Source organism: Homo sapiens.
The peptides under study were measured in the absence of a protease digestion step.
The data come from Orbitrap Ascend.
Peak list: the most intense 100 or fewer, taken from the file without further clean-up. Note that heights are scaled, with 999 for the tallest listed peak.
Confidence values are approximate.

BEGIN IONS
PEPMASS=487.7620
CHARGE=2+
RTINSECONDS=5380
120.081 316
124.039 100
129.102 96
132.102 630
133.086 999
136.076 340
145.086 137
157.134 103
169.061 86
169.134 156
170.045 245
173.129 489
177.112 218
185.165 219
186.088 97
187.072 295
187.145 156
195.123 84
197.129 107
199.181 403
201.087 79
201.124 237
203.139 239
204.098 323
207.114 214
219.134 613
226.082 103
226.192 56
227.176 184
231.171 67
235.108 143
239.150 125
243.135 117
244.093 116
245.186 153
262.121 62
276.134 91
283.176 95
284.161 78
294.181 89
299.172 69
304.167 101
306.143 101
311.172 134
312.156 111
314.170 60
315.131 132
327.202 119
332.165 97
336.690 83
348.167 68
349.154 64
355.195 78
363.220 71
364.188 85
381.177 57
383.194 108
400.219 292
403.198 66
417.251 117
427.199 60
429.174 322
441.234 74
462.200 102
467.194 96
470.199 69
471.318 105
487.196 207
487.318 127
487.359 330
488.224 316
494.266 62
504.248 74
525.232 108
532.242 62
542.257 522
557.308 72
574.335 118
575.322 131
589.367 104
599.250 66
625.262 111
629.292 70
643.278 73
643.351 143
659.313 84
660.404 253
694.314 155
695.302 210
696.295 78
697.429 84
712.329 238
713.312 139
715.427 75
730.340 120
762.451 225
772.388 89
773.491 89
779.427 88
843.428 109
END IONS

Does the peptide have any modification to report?
None to report.

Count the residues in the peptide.
The peptide is 9 residues long.

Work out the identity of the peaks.
  132.102 y1
  226.082 b2-H2O
  227.176 y2-H2O
  244.093 b2
  245.186 y2
  315.131 b3
  429.174 b4
  525.232 b5-NH3
  542.257 b5
  629.292 b6
  712.329 b7-H2O
  713.312 b7-NH3
  730.340 b7
  843.428 b8

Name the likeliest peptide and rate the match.
  NEANISTLL	99%

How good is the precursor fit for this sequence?
Error +1.5 ppm vs. calculated m/z 487.7613.

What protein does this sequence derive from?
AP-3 complex subunit beta-1 (AP3B1, O00203), residues 398 to 406.

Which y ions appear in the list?
y1 and y2.